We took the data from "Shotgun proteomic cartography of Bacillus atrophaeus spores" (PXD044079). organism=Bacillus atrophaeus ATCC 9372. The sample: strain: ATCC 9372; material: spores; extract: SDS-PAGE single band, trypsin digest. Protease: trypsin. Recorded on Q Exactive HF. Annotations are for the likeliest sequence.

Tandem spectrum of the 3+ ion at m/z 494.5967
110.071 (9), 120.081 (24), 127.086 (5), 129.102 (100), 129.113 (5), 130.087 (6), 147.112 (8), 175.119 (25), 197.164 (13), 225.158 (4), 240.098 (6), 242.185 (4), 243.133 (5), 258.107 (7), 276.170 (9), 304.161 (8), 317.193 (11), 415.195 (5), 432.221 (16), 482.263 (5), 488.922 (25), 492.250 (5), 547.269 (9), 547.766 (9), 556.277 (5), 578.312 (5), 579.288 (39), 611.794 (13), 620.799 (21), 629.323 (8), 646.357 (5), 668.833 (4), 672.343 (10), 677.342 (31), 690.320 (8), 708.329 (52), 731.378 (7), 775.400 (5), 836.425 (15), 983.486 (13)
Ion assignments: 175.119: y1 +R, 304.161: y2 +E, 432.221: y3 +Q, 579.288: y4 +F, 708.329: y5 +E, 836.425: y6 +K, 983.486: y7 +F, 492.250: y7++, 556.277: y8++ +Q, 620.799: y9++ +E, 677.342: y10++ +I, 242.185: b2 +KI, 646.357: b5 +EQF, 415.195: y3-NH3, 690.320: y5-H2O, 547.269: y8-H2O++, 547.766: y8-NH3++, 611.794: y9-H2O++, 668.833: y10-NH3++, 225.158: b2-NH3, 482.263: b4-NH3, 629.323: b5-NH3, 488.922: prec-NH3+++, 240.098: int. EQ-H2O, 243.133: int. IE, 258.107: int. EQ, 276.170: int. FK, 120.081: imm. F, 129.113: imm. R
Matches:
- KIEQFKEFQER	99%
Modified residues: none
Formula: C67H104N18O20
Calculated mass: 1480.7674 Da
Precursor mass error: +0.6 ppm
Share of listed intensity explained: 68%
Protein match: Ribonuclease 3 (rnc, A0ABM5LW77)
Taxon: Bacillus atrophaeus
Observed mass: 1480.768 Da